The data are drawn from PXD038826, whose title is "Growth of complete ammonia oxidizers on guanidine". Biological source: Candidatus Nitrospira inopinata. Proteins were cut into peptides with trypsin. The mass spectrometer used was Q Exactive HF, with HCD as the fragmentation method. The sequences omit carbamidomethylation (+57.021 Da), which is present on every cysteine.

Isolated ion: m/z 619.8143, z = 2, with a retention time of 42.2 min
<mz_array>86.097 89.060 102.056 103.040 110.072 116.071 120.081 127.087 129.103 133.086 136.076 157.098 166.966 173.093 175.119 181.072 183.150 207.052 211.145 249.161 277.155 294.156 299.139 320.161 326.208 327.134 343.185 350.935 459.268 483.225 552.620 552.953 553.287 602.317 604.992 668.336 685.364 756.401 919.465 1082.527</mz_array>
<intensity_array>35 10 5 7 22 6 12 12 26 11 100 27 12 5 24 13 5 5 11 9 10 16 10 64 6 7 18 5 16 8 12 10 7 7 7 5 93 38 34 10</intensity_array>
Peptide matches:
- (carb)-LYYAPEGQVR, probable
Mods: carbamylation on the N-terminus
Theoretical neutral mass: 1237.6091 Da
Precursor mass error: +4.0 ppm
Explained intensity: 70%
Backbone bonds with an ion: 6 of 9
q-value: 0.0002
Species: Candidatus Nitrospira
Measured neutral mass: 1237.614 Da
Order taken from the database: P5-E6, G7-V9
Peak identities: 136.08 -> imm(Y); 685.36 -> y6; 320.16 -> b2; 756.40 -> y7; 86.10 -> imm(L/I); 919.47 -> y8; 157.10 -> b1; 129.10 -> a1; 175.12 -> y1; 343.19 -> y6^2; 459.27 -> y4; 299.14 -> int(YY-CO); 1082.53 -> y9; 483.23 -> b3; 327.13 -> int(YY); 668.34 -> y6-NH3; 102.06 -> imm(E)